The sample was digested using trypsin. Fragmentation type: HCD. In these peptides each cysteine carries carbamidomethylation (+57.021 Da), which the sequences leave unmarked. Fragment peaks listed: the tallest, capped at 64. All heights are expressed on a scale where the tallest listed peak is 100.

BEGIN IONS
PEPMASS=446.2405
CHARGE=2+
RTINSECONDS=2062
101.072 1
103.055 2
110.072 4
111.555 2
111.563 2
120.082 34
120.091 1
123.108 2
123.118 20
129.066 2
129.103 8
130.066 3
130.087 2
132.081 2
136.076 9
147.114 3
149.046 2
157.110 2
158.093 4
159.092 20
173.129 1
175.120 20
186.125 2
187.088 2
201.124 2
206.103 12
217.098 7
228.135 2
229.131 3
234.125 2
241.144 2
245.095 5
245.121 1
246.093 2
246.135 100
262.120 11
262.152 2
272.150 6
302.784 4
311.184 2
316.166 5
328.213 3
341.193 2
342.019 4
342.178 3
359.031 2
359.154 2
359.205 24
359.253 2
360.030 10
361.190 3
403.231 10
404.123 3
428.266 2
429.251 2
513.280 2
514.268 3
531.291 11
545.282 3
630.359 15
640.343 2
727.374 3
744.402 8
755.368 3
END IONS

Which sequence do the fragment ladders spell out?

Given a precursor m/z of 446.2405 and a charge of 2+, the neutral mass equals 890.466 Da.

Start at 19.018 (water plus a proton) and follow the y series from the C-terminus:
y1 175.120: +156.102 = R
y3 403.231: +228.111 = a gap, perhaps D + L/I, or E + V, or M + P
y4 531.291: +128.060 = Q
y5 630.359: +99.068 = V
y6 744.402: +114.043 = N
Delta mass, final y ion to intact peptide (MH+): 147.07 = F

The b series is read from the N-terminus and starts from a proton (1.007):
b2 262.120: +261.113 = a gap, perhaps F + N
b3 361.190: +99.070 = V

These singly charged ions give only part of the sequence: FNVQ<228.111>R.

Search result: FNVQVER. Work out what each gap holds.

228.111: VE, 228.111 by calculation
Whole peptide: calculated 890.461 Da, measured 890.466.

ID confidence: 99%
Fragment annotation:
m/z 175.120: y1
m/z 403.231: y3
m/z 531.291: y4
m/z 630.359: y5
m/z 744.402: y6
m/z 262.120: b2
m/z 361.190: b3
m/z 157.110: y1-H2O
m/z 158.093: y1-NH3
m/z 513.280: y4-H2O
m/z 514.268: y4-NH3
m/z 727.374: y6-NH3
m/z 245.095: b2-NH3
m/z 234.125: a2
m/z 342.178: internal NVQ
m/z 101.072: immonium Q
m/z 120.082: immonium F